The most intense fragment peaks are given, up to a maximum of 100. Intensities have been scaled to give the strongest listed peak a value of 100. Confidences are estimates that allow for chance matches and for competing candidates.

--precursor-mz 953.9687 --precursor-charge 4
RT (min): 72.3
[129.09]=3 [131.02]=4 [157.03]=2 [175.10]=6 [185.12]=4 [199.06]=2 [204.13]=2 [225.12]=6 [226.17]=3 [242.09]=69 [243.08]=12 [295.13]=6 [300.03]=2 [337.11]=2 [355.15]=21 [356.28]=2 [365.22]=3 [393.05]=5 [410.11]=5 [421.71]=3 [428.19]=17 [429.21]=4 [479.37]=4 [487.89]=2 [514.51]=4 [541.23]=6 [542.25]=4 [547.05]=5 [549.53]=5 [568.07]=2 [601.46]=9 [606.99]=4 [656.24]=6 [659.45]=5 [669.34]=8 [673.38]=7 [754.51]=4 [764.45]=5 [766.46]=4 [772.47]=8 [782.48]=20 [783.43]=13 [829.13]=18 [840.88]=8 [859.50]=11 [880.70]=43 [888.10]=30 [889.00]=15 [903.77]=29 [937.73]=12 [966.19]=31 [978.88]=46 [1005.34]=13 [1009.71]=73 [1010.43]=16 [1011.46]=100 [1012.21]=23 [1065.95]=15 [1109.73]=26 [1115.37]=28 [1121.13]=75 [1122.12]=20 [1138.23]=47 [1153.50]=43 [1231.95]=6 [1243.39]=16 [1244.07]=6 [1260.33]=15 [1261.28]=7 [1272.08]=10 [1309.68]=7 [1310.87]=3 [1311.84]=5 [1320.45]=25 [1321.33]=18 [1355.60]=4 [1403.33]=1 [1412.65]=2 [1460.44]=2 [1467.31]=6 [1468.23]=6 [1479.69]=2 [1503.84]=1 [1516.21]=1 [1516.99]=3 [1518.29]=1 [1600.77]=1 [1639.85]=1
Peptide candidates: {"IQIPDSQPQS(ph)PGPLGSLSGVGSSGGLSNRNEDNALKR": "good"}
Intensity explained: 68% | Bonds covered: 18 of 36 | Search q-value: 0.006 | Source protein: WD repeat-containing protein 81 (Wdr81, Q5ND34) | Protein positions: 1561-1597
Explained peaks: y1-18 (157.03), y1 (175.10), b2-17 (225.12), b2 (242.09), b3 (355.15), b3 13C (356.28), y5 (601.46), b7-18 (764.45), y14^2 (772.47), b7 (782.48), b7 13C (783.43), y25^3 (829.13), y16^2 (859.50), y27^3 (880.70), y17^2 (888.10), y18^2 (937.73), y19^2 (966.19), y29^3 (978.88), y30-18^3 (1005.34), y20^2 (1009.71), y30^3 or b20-18^2 (1011.46), y21^2 (1065.95), y22^2 (1109.73), y33^3 or y34-98^3 (1121.13), y23^2 (1138.23), y34^3 (1153.50), y25^2 or b27-98^2 (1243.39), y26^2 (1272.08), y27^2 (1320.45), y30-98^2 (1467.31)

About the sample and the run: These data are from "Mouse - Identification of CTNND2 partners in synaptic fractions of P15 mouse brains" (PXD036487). In terms of species, the sample is from Mus musculus. Experimental condition: strain: Swiss; material: brain synaptic membrane fraction; time: postnatal day 15. Digest: trypsin. These are HCD spectra acquired on Orbitrap Fusion. Low-resolution MS/MS; allow 0.5 m/z on fragment masses.